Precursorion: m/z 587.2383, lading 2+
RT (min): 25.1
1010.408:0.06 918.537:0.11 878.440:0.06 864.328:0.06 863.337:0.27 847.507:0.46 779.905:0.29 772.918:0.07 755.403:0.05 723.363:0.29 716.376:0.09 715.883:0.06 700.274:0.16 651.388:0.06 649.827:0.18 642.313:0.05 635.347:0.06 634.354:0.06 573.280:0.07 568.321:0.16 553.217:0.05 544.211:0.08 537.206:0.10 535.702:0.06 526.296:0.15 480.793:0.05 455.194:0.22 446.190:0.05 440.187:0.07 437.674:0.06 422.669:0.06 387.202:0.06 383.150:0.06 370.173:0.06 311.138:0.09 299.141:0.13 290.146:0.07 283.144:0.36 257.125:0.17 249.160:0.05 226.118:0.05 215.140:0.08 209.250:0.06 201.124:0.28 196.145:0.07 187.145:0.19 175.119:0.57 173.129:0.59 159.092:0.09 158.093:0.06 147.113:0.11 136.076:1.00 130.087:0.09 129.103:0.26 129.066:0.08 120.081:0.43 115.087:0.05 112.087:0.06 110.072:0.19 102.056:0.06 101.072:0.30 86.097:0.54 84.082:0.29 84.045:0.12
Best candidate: YFYYSC(+57.02)DR - near certain
Modifications: carbamidomethylation on C6
Monoisotopic mass: 1172.4597 Da
Error: +2.0 ppm
Share of listed intensity explained: 32%
Bonds covered: 6 of 7
Fragment assignments:
mz,ion
112.087,immonium R-NH3
120.081,immonium F
136.076,immonium Y
158.093,y1-NH3
175.119,y1
283.144,a2
290.146,y2
311.138,b2
537.206,y4
700.274,y5
863.337,y6
1010.408,y7

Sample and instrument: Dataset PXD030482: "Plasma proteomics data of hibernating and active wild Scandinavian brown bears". Source species: Ursus arctos arctos. The proteins underwent trypsin digestion. Spectra from Q Exactive HF, fragmentation method HCD.